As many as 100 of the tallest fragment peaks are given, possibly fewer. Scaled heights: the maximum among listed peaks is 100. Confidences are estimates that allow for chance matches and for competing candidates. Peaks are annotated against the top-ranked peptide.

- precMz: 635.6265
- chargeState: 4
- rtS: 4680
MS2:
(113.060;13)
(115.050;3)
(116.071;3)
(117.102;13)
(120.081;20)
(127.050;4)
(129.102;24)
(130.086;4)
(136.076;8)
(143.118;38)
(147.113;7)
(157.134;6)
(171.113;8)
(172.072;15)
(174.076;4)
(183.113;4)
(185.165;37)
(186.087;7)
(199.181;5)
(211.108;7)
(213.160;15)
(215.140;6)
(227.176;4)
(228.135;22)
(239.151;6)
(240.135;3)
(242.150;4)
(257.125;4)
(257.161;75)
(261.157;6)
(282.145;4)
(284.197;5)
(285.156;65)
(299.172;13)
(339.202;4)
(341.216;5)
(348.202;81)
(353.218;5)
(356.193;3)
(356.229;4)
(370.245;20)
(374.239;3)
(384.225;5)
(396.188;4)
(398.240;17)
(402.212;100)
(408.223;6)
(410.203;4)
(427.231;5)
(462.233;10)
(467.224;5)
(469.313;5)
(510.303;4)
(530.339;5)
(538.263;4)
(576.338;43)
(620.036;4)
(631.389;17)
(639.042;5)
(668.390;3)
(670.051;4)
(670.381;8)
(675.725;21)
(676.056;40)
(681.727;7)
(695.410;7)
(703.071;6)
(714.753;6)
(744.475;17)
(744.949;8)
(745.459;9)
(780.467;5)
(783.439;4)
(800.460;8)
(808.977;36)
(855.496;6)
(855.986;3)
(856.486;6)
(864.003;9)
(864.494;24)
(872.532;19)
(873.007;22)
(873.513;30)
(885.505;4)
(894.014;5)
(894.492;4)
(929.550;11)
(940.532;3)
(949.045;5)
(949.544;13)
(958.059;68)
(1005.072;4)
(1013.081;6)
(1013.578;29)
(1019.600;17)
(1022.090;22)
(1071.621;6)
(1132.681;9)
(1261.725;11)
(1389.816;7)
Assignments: 147.113 [y1] | 261.157 [y2] | 374.239 [y3] | 530.339 [y4] | 631.389 [y5] | 744.475 [y6] | 872.532 [y7] | 1019.600 [y8] | 510.303 [y8^2] | 1132.681 [y9] | 1261.725 [y10] | 1389.816 [y11] | 695.410 [y11^2] | 744.949 [y12^2] | 780.467 [y13^2] | 808.977 [y14^2] | 873.007 [y15^2] | 929.550 [y16^2] | 620.036 [y16^3] | 958.059 [y17^2] | 639.042 [y17^3] | 1022.090 [y18^2] | 681.727 [y18^3] | 1071.621 [y19^2] | 714.753 [y19^3] | 115.050 [b2] | 172.072 [b3] | 285.156 [b4] | 398.240 [b5] | 129.102 [y1-18] | 130.086 [y1-17] | 356.229 [y3-18] | 257.161 [y4-17^2] | 800.460 [y14-17^2] | 864.003 [y15-18^2] | 864.494 [y15-17^2] | 949.045 [y17-18^2] | 949.544 [y17-17^2] | 1013.081 [y18-18^2] | 1013.578 [y18-17^2] | 370.245 [a5] | 143.118 [GI-28 internal] | 171.113 [GI internal] | 185.165 [IV-28 internal] | 186.087 [QG internal] | 199.181 [II-28 internal] | 213.160 [IV internal] | 215.140 [LT internal] | 227.176 [II internal] | 228.135 [VQ internal] | 242.150 [LQ internal] | 257.125 [QGA internal] | 284.197 [GII internal] | 299.172 [QGL internal] | 341.216 [IVQ internal] | 356.193 [GLQG internal] | 427.231 [QGLQ internal] | 120.081 [imm F] | 873.513 [y15^2 iso1]
Peptide: GGGIIVQGLQGAVKELFQLTRLNK
Probability correct: 0.99
PTMs: none; Chemical formula: C114H195N33O32; Calculated mass: 2538.4646 Da; Mass error: +4.8 ppm; Bonds covered: 22 of 23; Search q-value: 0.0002; Order not fixed by the main ion series: none

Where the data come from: Digestion enzyme: trypsin. Instrument and fragmentation method: Orbitrap Exploris 480, HCD.